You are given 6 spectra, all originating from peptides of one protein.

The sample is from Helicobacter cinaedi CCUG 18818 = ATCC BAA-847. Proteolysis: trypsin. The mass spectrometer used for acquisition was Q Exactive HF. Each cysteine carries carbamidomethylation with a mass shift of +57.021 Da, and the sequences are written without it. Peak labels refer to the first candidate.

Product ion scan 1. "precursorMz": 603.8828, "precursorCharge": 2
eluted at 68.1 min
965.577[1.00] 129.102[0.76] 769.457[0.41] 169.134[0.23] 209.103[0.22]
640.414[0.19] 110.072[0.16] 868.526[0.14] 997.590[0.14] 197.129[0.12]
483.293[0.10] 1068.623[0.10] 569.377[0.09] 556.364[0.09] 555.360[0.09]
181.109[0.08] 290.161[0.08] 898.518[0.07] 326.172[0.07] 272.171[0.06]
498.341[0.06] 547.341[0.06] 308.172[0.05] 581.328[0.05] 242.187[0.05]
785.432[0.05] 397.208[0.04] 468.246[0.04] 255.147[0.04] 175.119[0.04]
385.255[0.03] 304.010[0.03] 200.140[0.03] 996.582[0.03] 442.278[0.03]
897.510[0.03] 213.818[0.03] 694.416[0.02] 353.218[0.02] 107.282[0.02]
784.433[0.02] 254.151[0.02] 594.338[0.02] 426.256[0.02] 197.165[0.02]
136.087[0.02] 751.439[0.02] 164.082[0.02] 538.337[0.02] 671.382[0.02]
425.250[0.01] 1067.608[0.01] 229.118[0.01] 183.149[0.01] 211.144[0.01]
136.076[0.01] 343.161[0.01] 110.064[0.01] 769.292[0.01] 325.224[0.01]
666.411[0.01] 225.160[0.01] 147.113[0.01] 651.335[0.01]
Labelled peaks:
* 169.134 = internal PV-CO
* 175.119 = y1
* 183.149 = internal LP-CO
* 197.129 = internal PV
* 211.144 = internal LP
* 225.160 = b2-NH3
* 229.118 = internal VE
* 242.187 = b2
* 255.147 = y2-NH3
* 272.171 = y2
* 325.224 = internal KPV
* 326.172 = internal PVE
* 385.255 = y3
* 397.208 = internal PVEA
* 426.256 = y8-NH3++
* 468.246 = internal PVEAA
* 483.293 = y9++
* 498.341 = y4
* 538.337 = y10-H2O++
* 547.341 = y10++
* 569.377 = y5
* 581.328 = internal PVEAAL
* 640.414 = y6
* 751.439 = y7-H2O
* 769.457 = y7
* 868.526 = y8
* 965.577 = y9
Possible identities:
* IKPVEAALLPR (confident, 99%)
Another precursor seems to contribute: HAVINDLPLGR (2+, m/z 602.84): b2 209.103, b3 308.172, y4 442.278, y5 555.360, y7 784.433, y8 897.510, y9 996.582

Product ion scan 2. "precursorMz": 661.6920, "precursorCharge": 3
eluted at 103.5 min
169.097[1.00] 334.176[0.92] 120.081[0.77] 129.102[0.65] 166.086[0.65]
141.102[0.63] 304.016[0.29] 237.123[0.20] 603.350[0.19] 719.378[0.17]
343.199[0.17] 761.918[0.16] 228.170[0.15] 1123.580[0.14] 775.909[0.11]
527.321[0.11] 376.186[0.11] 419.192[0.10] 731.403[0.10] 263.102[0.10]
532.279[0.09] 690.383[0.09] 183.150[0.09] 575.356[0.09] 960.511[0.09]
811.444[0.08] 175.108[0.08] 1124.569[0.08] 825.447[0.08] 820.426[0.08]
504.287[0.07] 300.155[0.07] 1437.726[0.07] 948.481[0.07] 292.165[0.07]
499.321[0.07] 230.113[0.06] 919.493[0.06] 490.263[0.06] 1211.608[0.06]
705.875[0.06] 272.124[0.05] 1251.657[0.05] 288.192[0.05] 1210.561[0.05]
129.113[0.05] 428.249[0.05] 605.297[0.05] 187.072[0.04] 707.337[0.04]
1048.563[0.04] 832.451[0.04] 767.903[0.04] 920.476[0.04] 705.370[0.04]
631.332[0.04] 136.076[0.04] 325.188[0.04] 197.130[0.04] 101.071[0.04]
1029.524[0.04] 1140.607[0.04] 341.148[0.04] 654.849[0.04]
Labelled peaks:
* 101.071 = imm(Q)
* 120.081 = imm(F)
* 136.076 = imm(Y)
* 141.102 = internal PA-CO
* 166.086 = y1
* 169.097 = internal PA
* 187.072 = internal GE
* 228.170 = b2
* 230.113 = internal QT
* 237.123 = y2
* 263.102 = internal DF
* 292.165 = internal YK
* 300.155 = internal GEI
* 325.188 = b3-H2O
* 334.176 = y3
* 343.199 = b3
* 376.186 = internal DFI
* 428.249 = internal KGEI
* 490.263 = b4
* 575.356 = a5
* 603.350 = b5
* 654.849 = b11++
* 719.378 = b12++
* 731.403 = b6
* 775.909 = b13++
* 825.447 = b14++
* 832.451 = b7
* 960.511 = b8
* 1123.580 = b9
* 1251.657 = b10
* 1437.726 = b12
Possible identities:
* VKDFIQTQYKGEIVPAF (confident, 99%)

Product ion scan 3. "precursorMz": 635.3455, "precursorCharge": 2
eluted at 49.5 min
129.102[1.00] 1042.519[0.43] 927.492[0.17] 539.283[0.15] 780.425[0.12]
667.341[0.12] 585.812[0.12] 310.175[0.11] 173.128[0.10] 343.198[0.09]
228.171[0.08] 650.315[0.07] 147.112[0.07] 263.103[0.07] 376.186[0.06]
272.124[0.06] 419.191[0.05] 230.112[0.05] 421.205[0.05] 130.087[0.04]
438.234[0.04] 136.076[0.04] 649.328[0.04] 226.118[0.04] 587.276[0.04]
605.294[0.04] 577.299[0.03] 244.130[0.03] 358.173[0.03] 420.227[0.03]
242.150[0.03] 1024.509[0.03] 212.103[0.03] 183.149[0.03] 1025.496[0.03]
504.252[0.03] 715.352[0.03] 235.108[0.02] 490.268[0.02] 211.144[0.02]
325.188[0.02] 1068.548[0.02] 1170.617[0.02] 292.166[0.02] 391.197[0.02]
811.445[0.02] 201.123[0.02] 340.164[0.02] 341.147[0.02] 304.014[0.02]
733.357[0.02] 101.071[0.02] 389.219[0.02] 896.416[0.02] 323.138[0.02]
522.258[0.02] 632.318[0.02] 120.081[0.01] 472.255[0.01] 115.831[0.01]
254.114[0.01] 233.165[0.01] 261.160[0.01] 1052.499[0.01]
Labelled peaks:
* 101.071 = imm(Q)
* 120.081 = imm(F)
* 129.102 = y1-H2O
* 130.087 = y1-NH3
* 136.076 = imm(Y)
* 147.112 = y1
* 211.144 = b2-NH3
* 212.103 = internal QT-H2O
* 228.171 = b2
* 230.112 = internal QT
* 233.165 = internal FI-CO
* 235.108 = internal DF-CO
* 242.150 = internal IQ
* 244.130 = internal KD
* 261.160 = internal FI
* 263.103 = internal DF
* 292.166 = y2-H2O
* 310.175 = y2
* 325.188 = b3-H2O
* 340.164 = internal QTQ-H2O
* 343.198 = b3
* 358.173 = internal QTQ
* 376.186 = internal DFI
* 389.219 = internal FIQ
* 391.197 = internal KDF
* 420.227 = y3-H2O
* 421.205 = y3-NH3
* 438.234 = y3
* 472.255 = b4-H2O
* 490.268 = b4
* 522.258 = y4-NH3
* 539.283 = y4
* 577.299 = y9-NH3++
* 585.812 = y9++
* 649.328 = y5-H2O
* 650.315 = y5-NH3
* 667.341 = y5
* 780.425 = y6
* 927.492 = y7
* 1024.509 = y8-H2O
* 1025.496 = y8-NH3
* 1042.519 = y8
* 1170.617 = y9
Possible identities:
* VKDFIQTQYK (confident, 99%)

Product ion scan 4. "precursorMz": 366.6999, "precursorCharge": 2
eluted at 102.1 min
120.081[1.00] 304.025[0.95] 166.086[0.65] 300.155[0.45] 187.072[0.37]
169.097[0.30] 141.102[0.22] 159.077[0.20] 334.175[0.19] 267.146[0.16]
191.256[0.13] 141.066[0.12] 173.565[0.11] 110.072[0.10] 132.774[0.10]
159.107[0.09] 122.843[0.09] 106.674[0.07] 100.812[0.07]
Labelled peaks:
* 120.081 = imm(F)
* 141.102 = internal PA-CO
* 159.077 = a2
* 166.086 = y1
* 169.097 = internal PA
* 187.072 = b2
* 300.155 = b3
* 334.175 = y3
Possible identities:
* GEIVPAF (probable, 95%)

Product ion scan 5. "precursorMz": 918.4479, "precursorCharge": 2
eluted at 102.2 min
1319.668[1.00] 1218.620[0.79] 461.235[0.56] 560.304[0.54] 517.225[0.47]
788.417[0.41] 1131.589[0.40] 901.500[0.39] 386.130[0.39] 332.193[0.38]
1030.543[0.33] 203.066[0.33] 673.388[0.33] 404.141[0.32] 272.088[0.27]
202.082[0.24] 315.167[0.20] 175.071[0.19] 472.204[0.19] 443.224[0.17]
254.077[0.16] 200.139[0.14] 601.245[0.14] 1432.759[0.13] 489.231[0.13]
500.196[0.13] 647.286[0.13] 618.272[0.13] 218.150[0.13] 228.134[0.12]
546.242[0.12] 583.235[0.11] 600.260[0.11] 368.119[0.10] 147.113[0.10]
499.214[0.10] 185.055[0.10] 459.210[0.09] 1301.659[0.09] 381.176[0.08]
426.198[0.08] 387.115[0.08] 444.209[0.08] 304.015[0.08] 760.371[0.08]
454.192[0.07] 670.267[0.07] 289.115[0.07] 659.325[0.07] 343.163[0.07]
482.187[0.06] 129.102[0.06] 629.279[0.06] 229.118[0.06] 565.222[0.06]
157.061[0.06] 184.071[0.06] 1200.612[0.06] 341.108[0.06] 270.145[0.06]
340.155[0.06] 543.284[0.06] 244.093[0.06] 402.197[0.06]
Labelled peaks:
* 129.102 = y1-H2O
* 147.113 = y1
* 175.071 = a2
* 184.071 = internal SN-H2O
* 185.055 = b2-H2O
* 200.139 = y2-H2O
* 202.082 = internal SN
* 203.066 = b2
* 218.150 = y2
* 228.134 = internal NL
* 229.118 = internal LD
* 244.093 = internal EN
* 272.088 = b3-H2O
* 289.115 = internal SSN
* 315.167 = y3-NH3
* 332.193 = y3
* 343.163 = internal VEN
* 386.130 = b4-H2O
* 387.115 = b4-NH3
* 402.197 = internal SSNL
* 404.141 = b4
* 443.224 = y4-H2O
* 444.209 = y4-NH3
* 459.210 = internal TELD
* 461.235 = y4
* 489.231 = a5
* 499.214 = b5-H2O
* 500.196 = b5-NH3
* 517.225 = b5
* 560.304 = y5
* 600.260 = b6-H2O
* 601.245 = b6-NH3
* 618.272 = b6
* 673.388 = y6
* 788.417 = y7
* 901.500 = y8
* 1030.543 = y9
* 1131.589 = y10
* 1200.612 = y11-H2O
* 1218.620 = y11
* 1301.659 = y12-H2O
* 1319.668 = y12
* 1432.759 = y13
Possible identities:
* DSSNLTSTELDIVENAK (confident, 99%)

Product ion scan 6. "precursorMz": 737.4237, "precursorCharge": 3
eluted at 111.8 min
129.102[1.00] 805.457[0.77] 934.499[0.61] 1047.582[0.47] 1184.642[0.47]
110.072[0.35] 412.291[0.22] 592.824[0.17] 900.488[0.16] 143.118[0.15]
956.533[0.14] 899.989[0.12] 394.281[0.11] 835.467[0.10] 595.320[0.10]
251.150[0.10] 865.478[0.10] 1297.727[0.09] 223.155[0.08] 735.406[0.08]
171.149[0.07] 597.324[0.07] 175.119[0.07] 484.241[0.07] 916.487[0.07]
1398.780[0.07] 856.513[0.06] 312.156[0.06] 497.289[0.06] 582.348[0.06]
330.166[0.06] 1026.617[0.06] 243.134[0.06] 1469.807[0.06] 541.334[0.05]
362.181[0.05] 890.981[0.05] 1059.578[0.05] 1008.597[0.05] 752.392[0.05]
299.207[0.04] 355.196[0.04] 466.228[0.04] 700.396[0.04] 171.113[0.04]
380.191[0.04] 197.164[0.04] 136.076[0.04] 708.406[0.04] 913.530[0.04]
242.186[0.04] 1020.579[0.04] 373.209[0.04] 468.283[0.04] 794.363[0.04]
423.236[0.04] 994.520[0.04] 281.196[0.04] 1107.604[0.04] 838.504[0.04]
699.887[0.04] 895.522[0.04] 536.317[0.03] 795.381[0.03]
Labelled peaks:
* 110.072 = imm(H)
* 136.076 = imm(Y)
* 143.118 = a2
* 171.113 = b2
* 175.119 = y1
* 223.155 = internal IH-CO
* 242.186 = internal LK
* 243.134 = internal LE
* 251.150 = internal IH
* 281.196 = b3-H2O
* 299.207 = b3
* 312.156 = internal LES-H2O
* 330.166 = internal LES
* 362.181 = internal HIE-H2O
* 373.209 = internal SIAT
* 380.191 = internal HIE
* 394.281 = b4-H2O
* 412.291 = b4
* 423.236 = internal ATIH
* 541.334 = b5
* 582.348 = b11++
* 592.824 = y10++
* 595.320 = y5
* 699.887 = y12++
* 708.406 = y6
* 735.406 = y13++
* 805.457 = y7
* 835.467 = y15++
* 890.981 = y16-H2O++
* 895.522 = b9-H2O
* 899.989 = y16++
* 900.488 = y16++ isotope
* 913.530 = b9
* 916.487 = y8-H2O
* 934.499 = y8
* 956.533 = y17++
* 1020.579 = y18++
* 1026.617 = b10
* 1047.582 = y9
* 1184.642 = y10
* 1297.727 = y11
* 1398.780 = y12
* 1469.807 = y13
Possible identities:
* GLKLESIATIHIEPIGLYSR (confident, 99%)

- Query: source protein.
  Lipoprotein (yaeC, A0AAI8QHT6).

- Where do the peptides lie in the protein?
  GLKLESIATIHIEPIGLYSR (105-124), DSSNLTSTELDIVENAK (164-180), IKPVEAALLPR (184-194), VKDFIQTQYK (257-266), VKDFIQTQYKGEIVPAF (257-273), GEIVPAF (267-273).

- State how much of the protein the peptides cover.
  65 of the 273 residues, or 24%.